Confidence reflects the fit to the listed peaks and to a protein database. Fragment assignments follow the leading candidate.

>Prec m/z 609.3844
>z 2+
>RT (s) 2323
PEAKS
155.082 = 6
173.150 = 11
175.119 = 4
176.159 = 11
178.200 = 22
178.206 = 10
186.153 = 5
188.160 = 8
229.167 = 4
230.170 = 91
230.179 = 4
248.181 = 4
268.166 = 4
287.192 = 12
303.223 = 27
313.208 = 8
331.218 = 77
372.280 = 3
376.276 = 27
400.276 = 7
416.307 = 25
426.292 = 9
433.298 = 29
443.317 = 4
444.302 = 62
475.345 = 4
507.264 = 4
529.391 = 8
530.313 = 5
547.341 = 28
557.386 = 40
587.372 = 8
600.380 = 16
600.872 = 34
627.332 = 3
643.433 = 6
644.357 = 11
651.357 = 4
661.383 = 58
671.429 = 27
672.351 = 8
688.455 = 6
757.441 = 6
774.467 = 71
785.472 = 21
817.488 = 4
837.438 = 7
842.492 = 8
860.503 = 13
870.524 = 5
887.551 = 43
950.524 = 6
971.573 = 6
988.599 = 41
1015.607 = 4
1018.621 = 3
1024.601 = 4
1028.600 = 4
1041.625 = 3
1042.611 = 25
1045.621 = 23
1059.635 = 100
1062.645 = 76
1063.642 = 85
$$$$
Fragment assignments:
mz,ion
376.276,y1 +K(tmt)
433.298,y2 +G
547.341,y3 +N
661.383,y4 +N
774.467,y5 +L
887.551,y6 +I
331.218,b1 +(tmt)-T
444.302,b2 +I
557.386,b3 +L
671.429,b4 +N
785.472,b5 +N
842.492,b6 +G
530.313,y3-NH3
644.357,y4-NH3
757.441,y5-NH3
870.524,y6-NH3
426.292,b2-H2O
303.223,a1
416.307,a2
529.391,a3
643.433,a4
600.380,precursor-H2O 2+
600.872,precursor-NH3 2+
230.170,tag ion
Putative peptide: (tmt)-TILNNGK(tmt) - 99%
Mods: a TMT 6/10/11-plex tag on the N-terminus and a TMT 6/10/11-plex tag on K7
Matched intensity: 57%
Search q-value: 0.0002
Protein: Carbonic anhydrase 3 (Ca3, P16015)
Protein positions: 58-64
Precursor neutral mass: 1216.754 Da
Residues whose order the peaks leave open: none

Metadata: This one is from Mus musculus. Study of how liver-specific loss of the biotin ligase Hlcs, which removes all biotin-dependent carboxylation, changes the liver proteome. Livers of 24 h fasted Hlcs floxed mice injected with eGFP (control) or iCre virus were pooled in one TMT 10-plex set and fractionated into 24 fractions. Sample details: run type: fraction series; material: liver; genotype: Hlcs floxed; time: 24 h fasted; tmt mix: eGFP-injected control and iCre-injected Hlcs liver knockout; fraction: 4. The proteins underwent trypsin digestion. The mass spectrometer used was Orbitrap Fusion Lumos, with HCD as the fragmentation method.